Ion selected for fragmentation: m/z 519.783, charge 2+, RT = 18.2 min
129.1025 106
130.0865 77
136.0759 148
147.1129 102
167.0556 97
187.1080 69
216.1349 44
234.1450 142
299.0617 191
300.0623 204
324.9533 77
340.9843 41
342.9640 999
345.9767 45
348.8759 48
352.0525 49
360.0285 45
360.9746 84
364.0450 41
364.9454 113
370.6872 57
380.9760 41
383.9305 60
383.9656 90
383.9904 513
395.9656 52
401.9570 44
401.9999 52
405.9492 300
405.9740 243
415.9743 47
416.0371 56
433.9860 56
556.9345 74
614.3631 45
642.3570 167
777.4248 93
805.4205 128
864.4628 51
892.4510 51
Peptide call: LRDVSAYSK [30%] or KQQDVIASK and a sodium ion in place of a proton (+21.982 Da), position not fixed by the fragments [25%]
More than one peptide fits the precursor and some of the fragments.
Measured neutral mass: 1037.551 Da
Annotated peaks for the first candidate: {"642.3570": "b6", "136.0759": "immonium Y", "234.1450": "y2", "805.4205": "b7", "129.1025": "y1-H2O", "147.1129": "y1", "777.4248": "a7", "130.0865": "y1-NH3", "864.4628": "a8", "892.4510": "b8", "614.3631": "a6", "216.1349": "y2-H2O"}

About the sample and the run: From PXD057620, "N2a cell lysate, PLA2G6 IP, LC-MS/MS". Source species: Mus musculus. Experimental condition: strain: N2a; material: cell lysate; treatment: IgG control pull-down; medium: DMEM with 10% fetal bovine serum; extract: co-immunoprecipitation, in-gel trypsin digest. Cleavage enzyme: trypsin. Which instrument and fragmentation? Q Exactive and HCD.